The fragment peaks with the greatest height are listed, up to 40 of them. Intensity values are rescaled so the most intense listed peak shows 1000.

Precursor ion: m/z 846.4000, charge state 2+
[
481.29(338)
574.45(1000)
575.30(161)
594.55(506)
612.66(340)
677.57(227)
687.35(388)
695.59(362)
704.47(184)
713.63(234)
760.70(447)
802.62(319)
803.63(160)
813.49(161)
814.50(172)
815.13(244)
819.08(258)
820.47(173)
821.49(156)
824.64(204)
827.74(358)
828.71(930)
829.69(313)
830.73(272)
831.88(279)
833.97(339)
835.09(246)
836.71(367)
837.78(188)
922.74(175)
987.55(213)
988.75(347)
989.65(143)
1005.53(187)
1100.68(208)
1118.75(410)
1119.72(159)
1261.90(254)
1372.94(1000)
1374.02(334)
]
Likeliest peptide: ATM[Oxidation]PESAWDIPTTQK
Match probability: 90%
Mods: oxidation on M3
Molecular formula: C73H114N18O26S
Monoisotopic mass: 1690.7872 Da
Error: -1.1 ppm
Intensity explained: 41%
Observed mass: 1690.785 Da
Annotated peaks: 574.45 y5, 575.30 y5 isotope, 704.47 b7, 760.70 y13^2, 802.62 y7, 803.63 y7 isotope, 987.55 b9-18, 988.75 y8, 989.65 y8 isotope, 1005.53 b9, 1100.68 b10-18, 1118.75 b10, 1119.72 b10 isotope, 1372.94 y12, 1374.02 y12 isotope

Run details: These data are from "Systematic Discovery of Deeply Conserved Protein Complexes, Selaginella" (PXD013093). Derived from Selaginella moellendorffii. Digestion of the proteins employed trypsin. Measured on Orbitrap Fusion Lumos. Fragments were measured at unit resolution, so match them within 0.5 m/z.